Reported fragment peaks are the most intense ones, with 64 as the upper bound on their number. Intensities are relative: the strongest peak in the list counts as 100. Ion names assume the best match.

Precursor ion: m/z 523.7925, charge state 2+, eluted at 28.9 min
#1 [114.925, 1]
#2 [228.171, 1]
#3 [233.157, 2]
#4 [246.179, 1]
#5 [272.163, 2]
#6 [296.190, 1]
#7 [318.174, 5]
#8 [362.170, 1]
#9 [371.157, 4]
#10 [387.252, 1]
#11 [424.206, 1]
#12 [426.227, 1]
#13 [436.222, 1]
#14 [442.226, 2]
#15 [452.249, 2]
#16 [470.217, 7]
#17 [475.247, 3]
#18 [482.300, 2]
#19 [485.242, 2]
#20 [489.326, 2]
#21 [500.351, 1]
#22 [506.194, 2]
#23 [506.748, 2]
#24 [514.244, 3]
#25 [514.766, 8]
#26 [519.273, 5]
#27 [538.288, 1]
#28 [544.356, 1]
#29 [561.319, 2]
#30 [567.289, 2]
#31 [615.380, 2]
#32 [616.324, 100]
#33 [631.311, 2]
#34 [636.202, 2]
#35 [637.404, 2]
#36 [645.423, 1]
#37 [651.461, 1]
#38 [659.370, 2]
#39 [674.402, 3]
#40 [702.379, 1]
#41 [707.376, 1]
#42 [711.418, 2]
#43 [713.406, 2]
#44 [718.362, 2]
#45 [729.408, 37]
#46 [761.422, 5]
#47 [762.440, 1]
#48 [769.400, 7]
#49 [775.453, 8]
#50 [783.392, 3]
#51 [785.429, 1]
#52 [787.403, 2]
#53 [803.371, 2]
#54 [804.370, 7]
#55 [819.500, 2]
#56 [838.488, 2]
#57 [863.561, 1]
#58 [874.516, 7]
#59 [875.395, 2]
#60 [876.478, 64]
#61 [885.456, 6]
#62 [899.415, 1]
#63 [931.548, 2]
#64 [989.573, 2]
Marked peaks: 246.18 [y2], 519.27 [y5], 616.32 [y6], 729.41 [y7], 876.48 [y8], 228.17 [y2-H2O], 783.39 [b8-H2O], 470.22 [int PDSAV]
Sequence: GIFLPDSAVK
Assignment confidence: almost certain, 99%
Runners-up: none in contention
Modified residues: none
Termini: one end was not made by the enzyme
Residues the ladder does not order: G1-I2, D6-A8, V9-K10

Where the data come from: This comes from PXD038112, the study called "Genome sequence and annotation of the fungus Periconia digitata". Taxon: Periconia digitata. Recorded for this sample: strain: Y3 (CNCM I-4278); material: mycelium. Digest: trypsin. MS/MS acquired on timsTOF Pro.